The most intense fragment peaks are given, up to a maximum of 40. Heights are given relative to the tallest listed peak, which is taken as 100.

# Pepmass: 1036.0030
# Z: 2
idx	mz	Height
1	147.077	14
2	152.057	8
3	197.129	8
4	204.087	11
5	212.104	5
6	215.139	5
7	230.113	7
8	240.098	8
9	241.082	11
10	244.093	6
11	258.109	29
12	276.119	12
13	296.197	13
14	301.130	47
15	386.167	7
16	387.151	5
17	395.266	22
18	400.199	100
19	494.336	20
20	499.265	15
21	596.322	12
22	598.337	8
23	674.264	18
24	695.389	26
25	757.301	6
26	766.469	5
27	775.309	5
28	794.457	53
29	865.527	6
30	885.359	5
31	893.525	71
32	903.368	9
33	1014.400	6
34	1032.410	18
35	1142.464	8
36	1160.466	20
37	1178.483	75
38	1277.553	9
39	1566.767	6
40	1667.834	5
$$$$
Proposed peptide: YHVPVVVVPEGSTSDTQEQ - high
Modifications: none | Explained intensity: 78% | Bonds covered: 9 of 18 | Source protein: Dolichyl-diphosphooligosaccharide--protein glycosyltransferase subunit 2 (Rpn2, Q9DBG6) | Organism: Mus musculus | Neutral mass: 2069.991 Da | Termini: one end was not made by the enzyme
What each peak is:
y1 +Q: 147.077
y2 +E: 276.119
y11: 1178.483
y12 +V: 1277.553
b2 +YH: 301.130
b3 +V: 400.199
b5 +PV: 596.322
b6 +V: 695.389
b7 +V: 794.457
b8 +V: 893.525
b16: 1667.834
y2-H2O: 258.109
y3-H2O: 386.167
y3-NH3: 387.151
y11-H2O: 1160.466
a8: 865.527
int VP: 197.129
int TQ-H2O: 212.104
int TQ: 230.113
int VPV: 296.197
int VPVV: 395.266
int PVVVV: 494.336

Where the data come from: Material from Mus musculus was analysed. Sample details: strain: NOD; material: pancreatic islets. The proteins were cleaved with trypsin. What were the spectra measured on? timsTOF. Where isotope peaks gave a fragment's charge, it was converted to its singly charged m/z.